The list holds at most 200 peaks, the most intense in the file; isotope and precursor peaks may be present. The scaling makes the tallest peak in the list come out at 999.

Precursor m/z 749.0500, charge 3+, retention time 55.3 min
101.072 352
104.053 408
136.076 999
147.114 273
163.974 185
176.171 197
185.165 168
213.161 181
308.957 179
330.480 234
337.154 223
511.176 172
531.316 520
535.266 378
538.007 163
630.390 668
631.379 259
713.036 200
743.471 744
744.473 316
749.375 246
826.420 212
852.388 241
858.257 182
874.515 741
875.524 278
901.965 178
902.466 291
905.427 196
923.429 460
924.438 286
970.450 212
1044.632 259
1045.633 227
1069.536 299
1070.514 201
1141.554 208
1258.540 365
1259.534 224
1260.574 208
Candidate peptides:
1) TPASAFGGYAYDGLMLVAEAIK (highly likely)
Calculated mass: 2244.1137 Da
Error: +6.5 ppm
Intensity explained: 61%
Cleavages seen: 9 of 21
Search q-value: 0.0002
From protein: ABC transporter substrate-binding protein (C3Y92_04315, A0A4P6HIW7)
Order taken from the database: T1-Y9, Y11-D12, A18-I21
Annotated peaks:
| m/z | ion |
|---|---|
| 147.114 | y1 |
| 531.316 | y5 |
| 630.390 | y6 |
| 743.471 | y7 |
| 874.515 | y8 |
| 1044.632 | y10 |
| 852.388 | b9 |
| 923.429 | b10 |
| 1258.540 | b13 |
| 905.427 | b10-H2O |
| 185.165 | int. LV-CO |
| 213.161 | int. LV |
| 104.053 | imm(M) |
| 136.076 | imm(Y) |
| 744.473 | y7 M+1 |
| 875.524 | y8 M+1 |
| 924.438 | b10 M+1 |
| 1045.633 | y10 M+1 |
| 1259.534 | b13 M+1 |

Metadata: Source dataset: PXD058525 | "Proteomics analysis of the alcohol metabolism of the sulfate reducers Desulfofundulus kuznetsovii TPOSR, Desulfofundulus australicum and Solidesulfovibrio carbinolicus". Experimental condition: material: cells; genotype: wild type; treatment: electron donor: ethanol; dose: 20 mM; medium: sulfate basal medium with cobalt and vitamin B12; time: mid-exponential phase. The enzyme used for digestion was trypsin. The instrument in this experiment was Orbitrap Exploris 480; ions were fragmented by HCD.